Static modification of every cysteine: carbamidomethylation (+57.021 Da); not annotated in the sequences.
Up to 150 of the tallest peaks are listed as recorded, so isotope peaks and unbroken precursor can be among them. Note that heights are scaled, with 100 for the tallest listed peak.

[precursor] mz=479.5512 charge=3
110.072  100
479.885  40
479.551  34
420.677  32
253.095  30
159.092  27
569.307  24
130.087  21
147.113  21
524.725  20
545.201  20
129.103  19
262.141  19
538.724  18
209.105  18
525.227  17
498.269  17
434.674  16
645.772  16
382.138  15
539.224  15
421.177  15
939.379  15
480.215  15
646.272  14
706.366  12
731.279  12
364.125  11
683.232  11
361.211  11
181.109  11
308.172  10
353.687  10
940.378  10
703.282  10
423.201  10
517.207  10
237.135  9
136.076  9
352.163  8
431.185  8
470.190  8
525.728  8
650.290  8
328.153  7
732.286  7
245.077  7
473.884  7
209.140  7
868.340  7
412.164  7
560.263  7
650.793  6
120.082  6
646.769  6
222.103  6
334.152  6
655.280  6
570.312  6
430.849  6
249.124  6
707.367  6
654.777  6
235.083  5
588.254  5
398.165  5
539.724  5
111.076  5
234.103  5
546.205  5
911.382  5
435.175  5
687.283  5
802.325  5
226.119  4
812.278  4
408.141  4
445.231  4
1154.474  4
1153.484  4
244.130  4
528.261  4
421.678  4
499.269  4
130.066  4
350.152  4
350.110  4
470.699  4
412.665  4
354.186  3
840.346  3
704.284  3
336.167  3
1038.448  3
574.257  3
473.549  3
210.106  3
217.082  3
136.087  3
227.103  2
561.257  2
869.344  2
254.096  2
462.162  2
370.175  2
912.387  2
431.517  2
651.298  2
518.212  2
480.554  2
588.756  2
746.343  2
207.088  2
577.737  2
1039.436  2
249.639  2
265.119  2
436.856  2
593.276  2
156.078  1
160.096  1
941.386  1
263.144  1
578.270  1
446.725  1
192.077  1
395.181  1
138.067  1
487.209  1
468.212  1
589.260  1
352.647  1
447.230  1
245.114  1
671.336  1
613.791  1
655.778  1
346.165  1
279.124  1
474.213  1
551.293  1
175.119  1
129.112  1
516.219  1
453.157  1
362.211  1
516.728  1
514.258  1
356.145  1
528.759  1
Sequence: HDEYWHAHVDK [very strong]
Modified residues: none | Molecular formula: C65H85N19O19 | Error: +3.4 ppm | Matched intensity: 74% | Backbone bonds with an ion: 10 of 10 | From protein: 2-oxoglutarate and iron-dependent oxygenase domain-containing protein 3 (OGFOD3, Q6PK18) | Order not shown by the fragments: none
Peaks accounted for: 110.072 (H immonium), 111.076 (H immonium M+1), 129.103 (y1-H2O), 130.087 (y1-NH3), 136.076 (Y immonium), 147.113 (y1), 159.092 (W immonium), 160.096 (W immonium M+1), 181.109 (y3(2+)), 209.105 (int. HA), 209.140 (int. HV-CO), 210.106 (int. HA M+1), 217.082 (int. DE-CO), 235.083 (b2-H2O), 237.135 (int. HV), 244.130 (y2-H2O), 245.077 (int. DE), 245.114 (y2-NH3), 249.639 (y4(2+)), 253.095 (b2), 254.096 (b2 M+1), 262.141 (y2), 263.144 (y2 M+1), 308.172 (int. AHV), 346.165 (int. HAH), 350.152 (int. YW), 352.163 (int. HVD), 353.687 (y6(2+)), 354.186 (y6(2+) M+1), 361.211 (y3), 362.211 (y3 M+1), 364.125 (b3-H2O), 382.138 (b3), 408.141 (int. DEY), 423.201 (int. AHVD), 434.674 (b6(2+)), 435.175 (b6(2+) M+1), 445.231 (int. HAHV), 446.725 (y7(2+)), 447.230 (y7(2+) M+1), 470.190 (b7(2+)), 473.549 (precursor-H2O(3+)), 479.551 (precursor(3+)), 479.885 (precursor(3+) M+1), 480.215 (precursor(3+) M+2), 480.554 (precursor(3+) M+3), 487.209 (int. YWH), 498.269 (y4), 499.269 (y4 M+1), 517.207 (a4), 518.212 (a4 M+1), 528.261 (y8(2+)), 528.759 (y8(2+) M+1), 538.724 (b8(2+)), 539.224 (b8(2+) M+1), 539.724 (b8(2+) M+2), 545.201 (b4), 546.205 (b4 M+1), 551.293 (y5-H2O), 569.307 (y5), 570.312 (y5 M+1), 588.254 (b9(2+)), 588.756 (b9(2+) M+1), 589.260 (b9(2+) M+2), 645.772 (b10(2+)), 646.272 (b10(2+) M+1), 646.769 (b10(2+) M+2), 650.290 (y10(2+)), 650.793 (y10(2+) M+1), 651.298 (y10(2+) M+2), 703.282 (a5), 704.284 (a5 M+1), 706.366 (y6), 707.367 (y6 M+1), 731.279 (b5), 732.286 (b5 M+1), 840.346 (a6), 868.340 (b6), 869.344 (b6 M+1), 911.382 (a7), 912.387 (a7 M+1), 939.379 (b7), 940.378 (b7 M+1), 941.386 (b7 M+2)

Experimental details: Species: Homo sapiens. Acquired with HCD fragmentation.